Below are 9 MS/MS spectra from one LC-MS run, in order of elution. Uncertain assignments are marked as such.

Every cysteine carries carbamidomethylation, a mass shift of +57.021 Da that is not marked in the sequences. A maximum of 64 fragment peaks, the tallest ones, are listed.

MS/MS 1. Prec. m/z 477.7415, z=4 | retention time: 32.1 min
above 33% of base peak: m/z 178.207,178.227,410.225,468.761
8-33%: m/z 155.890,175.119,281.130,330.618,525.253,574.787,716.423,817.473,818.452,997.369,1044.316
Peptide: HGVSHK(gg)VDDSSGSIGRR 90%
Elemental formula: C76H126N30O28; Protein match: Glycine--tRNA ligase (GARS1, P41250); Residues: 641-657; Observed mass: 1906.937 Da
What each peak is:
175.119  y1
410.225  y8(2+)
525.253  y10(2+)
574.787  y11(2+)

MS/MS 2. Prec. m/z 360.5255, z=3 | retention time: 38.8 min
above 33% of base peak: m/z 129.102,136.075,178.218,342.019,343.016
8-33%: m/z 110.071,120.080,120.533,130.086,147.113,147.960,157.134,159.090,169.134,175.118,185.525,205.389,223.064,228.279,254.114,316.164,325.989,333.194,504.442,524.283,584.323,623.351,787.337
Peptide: no confident match
Observed mass: 1078.555 Da

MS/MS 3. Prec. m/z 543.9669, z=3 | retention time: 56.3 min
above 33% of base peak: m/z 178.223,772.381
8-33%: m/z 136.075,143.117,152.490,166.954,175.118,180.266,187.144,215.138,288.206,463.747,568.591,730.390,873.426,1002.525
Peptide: no confident match
Observed mass: 1628.879 Da

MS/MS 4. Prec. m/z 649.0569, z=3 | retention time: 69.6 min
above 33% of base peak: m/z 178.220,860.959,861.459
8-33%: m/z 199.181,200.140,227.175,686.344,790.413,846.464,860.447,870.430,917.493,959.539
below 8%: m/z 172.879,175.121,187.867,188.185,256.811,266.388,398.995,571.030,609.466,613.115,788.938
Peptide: no reliable match
Observed mass: 1944.149 Da

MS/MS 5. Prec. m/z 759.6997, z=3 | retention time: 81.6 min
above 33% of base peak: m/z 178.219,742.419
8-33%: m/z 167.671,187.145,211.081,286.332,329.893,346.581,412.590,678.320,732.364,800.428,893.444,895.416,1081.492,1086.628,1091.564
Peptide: ITDAYLDQYLWYEADK(gg)R 60% / other 40%
Observed mass: 2276.077 Da
What each peak is:
187.145  a2
732.364  y5
895.416  y6
1081.492  y7

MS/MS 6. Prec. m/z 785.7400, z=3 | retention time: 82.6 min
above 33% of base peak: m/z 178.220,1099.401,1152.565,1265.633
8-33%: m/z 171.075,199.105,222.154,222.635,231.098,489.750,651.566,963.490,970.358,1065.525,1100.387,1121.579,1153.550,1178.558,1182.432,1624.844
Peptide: unassigned
Observed mass: 2354.198 Da

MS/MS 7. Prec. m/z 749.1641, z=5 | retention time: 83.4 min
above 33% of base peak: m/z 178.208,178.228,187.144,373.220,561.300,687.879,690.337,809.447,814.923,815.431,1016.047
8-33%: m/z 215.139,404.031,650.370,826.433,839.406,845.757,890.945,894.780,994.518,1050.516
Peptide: none found
Observed mass: 3740.784 Da

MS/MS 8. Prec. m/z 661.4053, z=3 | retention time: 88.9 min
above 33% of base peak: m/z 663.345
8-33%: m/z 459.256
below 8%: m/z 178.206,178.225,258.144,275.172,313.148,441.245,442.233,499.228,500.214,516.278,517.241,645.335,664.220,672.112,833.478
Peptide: VVLAKQEITRLLETLQK 30% / other 70%
Observed mass: 1981.194 Da
What each peak is:
258.144  y2-NH3
275.172  y2

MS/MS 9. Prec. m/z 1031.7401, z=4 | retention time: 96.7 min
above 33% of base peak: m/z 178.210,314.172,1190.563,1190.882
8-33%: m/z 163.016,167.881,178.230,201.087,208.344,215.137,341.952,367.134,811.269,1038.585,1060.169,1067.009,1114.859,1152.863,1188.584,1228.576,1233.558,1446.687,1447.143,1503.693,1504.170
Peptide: EALIEIDYGDLCEDLK(gg)DAQAEEEIKQEMNTLQQK 50% / EALIEIDYGDLCEDLKDAQAEEEIK(gg)QEMNTLQQK 5% / other 45%
Observed mass: 4122.931 Da
What each peak is (first sequence):
201.087  b2
314.172  b3
1067.009  y18(2+)
1446.687  y23(2+)
1503.693  b13-H2O

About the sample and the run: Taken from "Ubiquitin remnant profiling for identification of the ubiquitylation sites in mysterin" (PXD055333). Taxon: Homo sapiens. Peptides were produced with trypsin as the protease. Fragmentation was carried out by HCD, with Orbitrap Fusion Lumos as the instrument.